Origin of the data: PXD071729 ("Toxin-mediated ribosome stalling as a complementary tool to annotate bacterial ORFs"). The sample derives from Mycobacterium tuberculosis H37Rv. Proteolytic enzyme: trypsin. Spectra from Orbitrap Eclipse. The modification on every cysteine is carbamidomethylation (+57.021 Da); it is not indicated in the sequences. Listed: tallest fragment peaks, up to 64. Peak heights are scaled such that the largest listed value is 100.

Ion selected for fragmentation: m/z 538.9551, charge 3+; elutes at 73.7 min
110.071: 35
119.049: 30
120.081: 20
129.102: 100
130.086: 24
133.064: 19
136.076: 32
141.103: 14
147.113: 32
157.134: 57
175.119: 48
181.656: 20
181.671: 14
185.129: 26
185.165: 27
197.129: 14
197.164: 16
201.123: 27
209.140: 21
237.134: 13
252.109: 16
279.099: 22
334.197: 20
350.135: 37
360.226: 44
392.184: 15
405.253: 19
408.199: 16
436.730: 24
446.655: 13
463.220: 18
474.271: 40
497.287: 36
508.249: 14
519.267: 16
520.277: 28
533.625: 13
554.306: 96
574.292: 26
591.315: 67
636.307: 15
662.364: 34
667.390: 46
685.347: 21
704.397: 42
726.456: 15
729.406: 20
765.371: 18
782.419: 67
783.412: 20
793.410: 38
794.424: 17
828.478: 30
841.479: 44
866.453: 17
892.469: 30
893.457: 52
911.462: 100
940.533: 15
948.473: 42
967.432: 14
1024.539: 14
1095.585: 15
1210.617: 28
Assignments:
mz,ion
110.071,imm H
129.102,y_1-H2O
130.086,y_1-NH3
136.076,imm Y
147.113,y_1
157.134,internal-AI-CO
185.129,internal-AI
252.109,internal-GHG
279.099,internal-YD
334.197,y_7(2+)
350.135,internal-YDA
360.226,y_4
392.184,internal-LYD
405.253,b_3
463.220,internal-LYDA
497.287,y_5
520.277,b_4
554.306,y_6
574.292,b_5-NH3
591.315,b_5
667.390,y_7
685.347,b_13(2+)
704.397,b_6
782.419,y_8
893.457,y_9-H2O
911.462,y_9
948.473,b_8
1024.539,y_10
1095.585,y_11
1210.617,y_12
Candidates:
  KLYDAIEDLGHGGVK, high
Calculated monoisotopic mass: 1613.8413 Da
Explained intensity: 61%
Protein: Uncharacterized protein (Rv2336, P95232)
Protein positions: 170-184
Protein's organism: Mycobacterium tuberculosis
Order not shown by the fragments: K1-Y3